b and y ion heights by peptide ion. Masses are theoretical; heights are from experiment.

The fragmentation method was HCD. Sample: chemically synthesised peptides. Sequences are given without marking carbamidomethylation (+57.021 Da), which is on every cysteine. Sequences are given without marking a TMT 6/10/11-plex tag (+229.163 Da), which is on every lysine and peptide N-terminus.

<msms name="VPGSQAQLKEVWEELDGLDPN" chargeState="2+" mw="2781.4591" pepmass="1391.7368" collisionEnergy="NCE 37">
<mass_to_charge>230.114 329.239 345.140 426.291 483.313 570.345 698.403 748.945 769.441 798.480 891.519 897.499 956.041 1010.583 1020.562 1077.104 1134.617 1163.128 1219.670 1277.184 1367.841 1496.884</mass_to_charge>
<i>18 100 7 1 2 4 7 26 5 22 10 8 14 3 18 5 16 8 3 12 2 2</i>
<annotation>"y2" "b1" "y3" "b2" "b3" "b4" "b5" "b10²⁺" "b6" "b11²⁺" "b12²⁺" "b7" "b13²⁺" "b8" "b14²⁺" "b15²⁺" "b16²⁺" "b17²⁺" "b18²⁺" "b19²⁺" "b9" "b10"</annotation>
</msms>

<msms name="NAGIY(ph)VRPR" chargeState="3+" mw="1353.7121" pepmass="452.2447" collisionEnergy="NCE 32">
<mass_to_charge>175.119 214.640 264.174 272.172 344.213 385.689 415.250 428.273 442.231 470.742 472.272 506.260 527.341 542.281 585.356 590.807 770.371 828.385 883.455 927.454 940.476 1011.514</mass_to_charge>
<i>19 35 28 52 21 15 25 17 6 13 100 18 10 36 47 16 20 17 4 6 7 5</i>
<annotation>"y1" "y3²⁺" "y4²⁺" "y2" "b1" "y5²⁺" "b2" "y3" "y6²⁺" "y7²⁺" "b3" "y8²⁺" "y4" "b7²⁺" "b4" "b8²⁺" "y5" "b5" "y6" "b6" "y7" "y8"</annotation>
</msms>

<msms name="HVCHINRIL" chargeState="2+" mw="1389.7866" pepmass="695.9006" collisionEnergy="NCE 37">
<mass_to_charge>245.186 367.229 382.197 401.287 438.739 466.298 495.761 515.330 573.811 626.328 628.414 630.353 763.387 765.473 876.471 925.504 990.514 1024.572</mass_to_charge>
<i>3 26 9 3 4 15 6 6 100 9 9 24 11 8 6 17 4 22</i>
<annotation>"y2" "b1" "b4²⁺" "y3" "b5²⁺" "b2" "b6²⁺" "y4" "b7²⁺" "b3" "y5" "b8²⁺" "b4" "y6" "b5" "y7" "b6" "y8"</annotation>
</msms>

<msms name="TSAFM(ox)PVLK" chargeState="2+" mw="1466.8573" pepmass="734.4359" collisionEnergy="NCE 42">
<mass_to_charge>331.218 343.244 376.276 418.250 489.287 489.360 490.296 588.428 636.355 685.481 783.391</mass_to_charge>
<i>51 1 100 62 93 59 18 7 78 70 7</i>
<annotation>"b1" "y4²⁺" "y1" "b2" "b3" "y2" "y6²⁺" "y3" "b4" "y4" "b5"</annotation>
</msms>

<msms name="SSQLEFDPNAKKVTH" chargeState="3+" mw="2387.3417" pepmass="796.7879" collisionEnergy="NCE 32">
<mass_to_charge>156.077 257.124 317.202 404.234 532.293 571.377 645.377 676.924 713.451 734.438 774.419 807.972 838.456 872.493 921.488 929.035 1017.085 1036.515 1352.841</mass_to_charge>
<i>5 2 2 1 4 2 3 100 2 1 6 2 1 1 2 1 1 41 2</i>
<annotation>"y1" "y2" "b1" "b2" "b3" "y6²⁺" "b4" "y8²⁺" "y4" "y9²⁺" "b5" "y10²⁺" "b11²⁺" "y11²⁺" "b6" "y12²⁺" "b12²⁺" "b7" "y8"</annotation>
</msms>

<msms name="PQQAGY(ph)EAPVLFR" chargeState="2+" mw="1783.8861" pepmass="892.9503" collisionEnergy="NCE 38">
<mass_to_charge>175.119 322.187 327.223 435.271 455.282 534.340 583.340 631.393 654.377 702.430 711.399 831.472 954.428 1083.471 1131.523 1154.508 1202.561 1350.629 1463.713 1610.782</mass_to_charge>
<i>100 36 5 53 66 5 54 48 51 71 32 18 14 45 26 71 32 16 6 19</i>
<annotation>"y1" "y2" "b1" "y3" "b2" "y4" "b3" "y5" "b4" "y6" "b5" "y7" "b6" "b7" "y9" "b8" "y10" "b10" "b11" "b12"</annotation>
</msms>

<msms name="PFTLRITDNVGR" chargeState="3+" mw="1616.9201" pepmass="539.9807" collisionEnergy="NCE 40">
<mass_to_charge>175.119 232.140 327.223 331.167 331.209 422.766 445.252 465.759 474.291 479.308 522.301 560.279 572.825 575.339 587.345 644.367 646.359 661.326 688.423 693.901 722.411 774.410 930.512 1173.683 1287.726</mass_to_charge>
<i>75 14 2 1 10 20 100 3 35 2 6 25 5 57 83 53 7 52 16 4 22 43 1 2 5</i>
<annotation>"y1" "y2" "b1" "y6²⁺" "y3" "b5²⁺" "y4" "y8²⁺" "b2" "b6²⁺" "y9²⁺" "y5" "y10²⁺" "b3" "b8²⁺" "b9²⁺" "y11²⁺" "y6" "b4" "b10²⁺" "b11²⁺" "y7" "y8" "b8" "b9"</annotation>
</msms>

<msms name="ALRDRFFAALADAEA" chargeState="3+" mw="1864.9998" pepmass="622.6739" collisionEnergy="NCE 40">
<mass_to_charge>219.098 301.207 343.213 421.264 568.332 603.851 639.369 685.419 695.911 731.430 788.943 824.462 888.983</mass_to_charge>
<i>2 4 4 3 4 12 33 6 19 17 100 6 2</i>
<annotation>"y2" "b1" "b4²⁺" "b5²⁺" "b7²⁺" "b8²⁺" "b9²⁺" "b4" "b10²⁺" "b11²⁺" "b12²⁺" "b13²⁺" "b14²⁺"</annotation>
</msms>

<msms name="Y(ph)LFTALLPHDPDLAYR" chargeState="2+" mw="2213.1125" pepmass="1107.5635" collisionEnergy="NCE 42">
<mass_to_charge>175.119 338.182 409.219 473.200 522.303 586.284 637.330 733.352 734.383 834.400 849.410 905.437 986.469 1018.521 1083.522 1131.605 1196.606 1309.690 1380.727 1481.775</mass_to_charge>
<i>24 5 6 43 67 22 2 18 100 14 2 19 1 16 9 4 2 1 2 1</i>
<annotation>"y1" "y2" "y3" "b1" "y4" "b2" "y5" "b3" "y6" "b4" "y7" "b5" "y8" "b6" "y9" "b7" "y10" "y11" "y12" "y13"</annotation>
</msms>

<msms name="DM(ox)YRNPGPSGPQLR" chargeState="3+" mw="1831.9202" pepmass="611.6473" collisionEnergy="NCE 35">
<mass_to_charge>175.119 288.203 345.197 377.714 406.202 454.751 463.224 492.233 513.314 540.261 570.336 589.823 632.303 657.368 660.814 671.355 744.872 754.421 773.370 811.442 829.912 908.495 1022.538</mass_to_charge>
<i>100 7 69 24 21 21 28 10 14 17 17 10 7 14 34 28 14 52 28 28 7 55 14</i>
<annotation>"y1" "y2" "b1" "y7²⁺" "b4²⁺" "y9²⁺" "b5²⁺" "b2" "y4" "b7²⁺" "y5" "y11²⁺" "b9²⁺" "y6" "b10²⁺" "y12²⁺" "y13²⁺" "y7" "b12²⁺" "y8" "b13²⁺" "y9" "y10"</annotation>
</msms>

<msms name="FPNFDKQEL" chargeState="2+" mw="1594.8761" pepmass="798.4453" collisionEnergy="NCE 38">
<mass_to_charge>377.239 474.291 588.334 604.347 610.330 668.377 732.898 735.403 746.461 850.430 861.488 1008.556 1122.599 1219.652</mass_to_charge>
<i>100 3 7 7 5 7 11 4 42 25 9 8 6 54</i>
<annotation>"b1" "b2" "b3" "b6²⁺" "y8²⁺" "b7²⁺" "b8²⁺" "b4" "y4" "b5" "y5" "y6" "y7" "y8"</annotation>
</msms>